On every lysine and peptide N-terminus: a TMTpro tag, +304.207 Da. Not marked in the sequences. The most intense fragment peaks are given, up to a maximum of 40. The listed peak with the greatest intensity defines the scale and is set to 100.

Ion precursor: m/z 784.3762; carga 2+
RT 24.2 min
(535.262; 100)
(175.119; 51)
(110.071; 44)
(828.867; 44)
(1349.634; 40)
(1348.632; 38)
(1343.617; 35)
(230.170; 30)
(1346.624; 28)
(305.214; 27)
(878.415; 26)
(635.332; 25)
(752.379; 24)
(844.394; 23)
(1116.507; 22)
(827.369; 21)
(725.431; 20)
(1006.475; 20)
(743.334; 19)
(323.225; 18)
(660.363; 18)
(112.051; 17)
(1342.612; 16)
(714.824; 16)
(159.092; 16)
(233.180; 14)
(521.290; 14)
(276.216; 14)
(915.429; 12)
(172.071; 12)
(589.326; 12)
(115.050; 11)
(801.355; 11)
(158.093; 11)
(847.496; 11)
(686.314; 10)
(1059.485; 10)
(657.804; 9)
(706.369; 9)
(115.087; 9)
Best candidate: M(ox)GGSAPPDSSWR
Confidence: near certain, 99%
Molecular formula: C60[13C]7H103N17[15N]2O22S; Backbone bonds with an ion: 6 of 11; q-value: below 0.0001; Residues the ladder does not order: G3-S4, P6-D8, S9-W11
Annotated peaks:
y4 535.262
y1 175.119
tag ion 305.214
prec-64(2+) 752.379
y7 844.394
y11 1116.507
y7-17 827.369
b5-64 660.363
imm W 159.092
y8 915.429
b4-64 589.326
y1-17 158.093
y10 1059.485

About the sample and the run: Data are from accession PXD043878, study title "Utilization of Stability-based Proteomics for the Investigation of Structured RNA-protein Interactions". Sample origin: Homo sapiens. Digestion protease: trypsin. Mass spectrometer Orbitrap Exploris 480, fragmentation HCD.